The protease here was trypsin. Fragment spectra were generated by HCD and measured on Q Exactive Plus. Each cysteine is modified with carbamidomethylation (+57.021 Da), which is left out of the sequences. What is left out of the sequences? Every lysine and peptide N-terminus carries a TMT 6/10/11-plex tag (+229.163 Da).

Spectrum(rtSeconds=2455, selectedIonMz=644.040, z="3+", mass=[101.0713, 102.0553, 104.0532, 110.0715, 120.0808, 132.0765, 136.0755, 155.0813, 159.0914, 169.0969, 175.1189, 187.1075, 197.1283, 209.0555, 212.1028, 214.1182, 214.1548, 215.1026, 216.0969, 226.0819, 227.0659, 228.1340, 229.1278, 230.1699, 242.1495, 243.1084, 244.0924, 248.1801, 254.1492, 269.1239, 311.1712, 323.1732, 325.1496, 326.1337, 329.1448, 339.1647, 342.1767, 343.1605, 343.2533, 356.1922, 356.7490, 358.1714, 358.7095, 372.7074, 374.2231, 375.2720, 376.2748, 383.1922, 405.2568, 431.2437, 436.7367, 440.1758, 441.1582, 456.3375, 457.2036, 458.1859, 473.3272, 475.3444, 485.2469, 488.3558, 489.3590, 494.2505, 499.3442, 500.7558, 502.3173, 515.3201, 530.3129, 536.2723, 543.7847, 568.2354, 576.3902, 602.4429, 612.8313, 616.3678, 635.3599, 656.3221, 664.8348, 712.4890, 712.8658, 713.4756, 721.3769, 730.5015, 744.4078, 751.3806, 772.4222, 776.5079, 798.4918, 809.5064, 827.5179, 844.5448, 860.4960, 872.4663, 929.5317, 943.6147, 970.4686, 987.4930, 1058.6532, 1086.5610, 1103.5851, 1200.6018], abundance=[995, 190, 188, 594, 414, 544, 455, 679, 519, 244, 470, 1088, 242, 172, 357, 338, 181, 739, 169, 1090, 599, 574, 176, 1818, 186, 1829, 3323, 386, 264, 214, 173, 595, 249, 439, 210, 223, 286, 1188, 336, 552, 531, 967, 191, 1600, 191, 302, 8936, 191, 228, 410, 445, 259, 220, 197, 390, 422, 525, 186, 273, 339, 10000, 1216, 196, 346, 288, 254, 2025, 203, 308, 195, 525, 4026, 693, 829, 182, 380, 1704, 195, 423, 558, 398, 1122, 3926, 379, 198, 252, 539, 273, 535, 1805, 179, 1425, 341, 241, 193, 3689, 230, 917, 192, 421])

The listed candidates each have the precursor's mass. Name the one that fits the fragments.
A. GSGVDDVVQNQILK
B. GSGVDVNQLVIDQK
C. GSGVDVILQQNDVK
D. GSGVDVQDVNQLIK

D. Ion matches (b and y): 10 for A, 5 for B, 6 for C and 14 for D.

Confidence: high
What each peak is: 101.0713 is immonium Q, 187.1075 is int(VD-CO), 214.1182 is int(VN), 214.1548 is int(QL-CO), 215.1026 is int(VD), 216.0969 is int(QD-CO), 228.1340 is int(VQ), 230.1699 is cleaved tag, 242.1495 is int(QL), 243.1084 is int(NQ), 244.0924 is int(QD), 329.1448 is int(DVN), 342.1767 is int(VNQ), 343.1605 is int(DVQ), 356.1922 is int(NQL), 374.2231 is b(2), 376.2748 is y(1), 431.2437 is b(3), 457.2036 is int(QDVN), 458.1859 is int(DVQD), 489.3590 is y(2), 502.3173 is a(4), 530.3129 is b(4), 602.4429 is y(3), 712.4890 is y(4)-H2O, 713.4756 is y(4)-NH3, 730.5015 is y(4), 744.4078 is b(6), 827.5179 is y(5)-NH3, 844.5448 is y(5), 872.4663 is b(7), 943.6147 is y(6), 970.4686 is b(8)-NH3, 987.4930 is b(8), 1086.5610 is b(9), 1200.6018 is b(10)